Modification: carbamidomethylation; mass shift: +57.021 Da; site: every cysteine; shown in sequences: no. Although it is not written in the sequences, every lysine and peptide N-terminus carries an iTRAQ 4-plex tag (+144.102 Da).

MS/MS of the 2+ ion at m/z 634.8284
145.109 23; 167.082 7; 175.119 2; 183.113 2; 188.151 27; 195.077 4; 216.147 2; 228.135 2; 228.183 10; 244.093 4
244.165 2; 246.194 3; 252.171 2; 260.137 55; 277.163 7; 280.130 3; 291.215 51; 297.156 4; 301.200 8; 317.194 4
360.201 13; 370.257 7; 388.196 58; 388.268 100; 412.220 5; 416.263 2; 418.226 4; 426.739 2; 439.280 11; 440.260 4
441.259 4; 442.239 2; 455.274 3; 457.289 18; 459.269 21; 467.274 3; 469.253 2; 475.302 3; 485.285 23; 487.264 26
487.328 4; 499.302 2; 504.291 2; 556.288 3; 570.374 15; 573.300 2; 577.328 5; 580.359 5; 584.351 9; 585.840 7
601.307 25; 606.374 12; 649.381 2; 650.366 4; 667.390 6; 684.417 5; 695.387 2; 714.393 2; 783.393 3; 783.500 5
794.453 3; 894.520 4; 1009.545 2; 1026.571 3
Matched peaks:
291.215: y1
388.268: y2
260.137: b1
388.196: b2
487.264: b3
601.307: b4
714.393: b5
370.257: y2-H2O
457.289: y3-H3PO4
570.374: y4-H3PO4
684.417: y5-H3PO4
469.253: b3-H2O
360.201: a2
459.269: a3
585.840: prec-H3PO4^2+
228.135: internal-QV
145.109: cleaved tag
Possible sequences:
* DQVNLS[Phospho]PK (prob. 99%)
PTMs: phosphorylation on S6
Theoretical neutral mass: 1267.6417 Da
Mass error: +0.4 ppm
Intensity explained: 65%
Cleavages seen: 7 of 7
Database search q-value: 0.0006
Source protein: Shugoshin 1 (SGO1, Q5FBB7)
Protein positions: 251-258
Species: Homo sapiens

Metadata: Taxon: Homo sapiens. The sample: strain: HCT116; material: cells; extract: IMAC phosphopeptide enrichment; itraq mix: metastatic clone (116, 117) and non-metastatic parent clone (114, 115). The proteins were cleaved with trypsin. Spectra from LTQ Orbitrap Velos.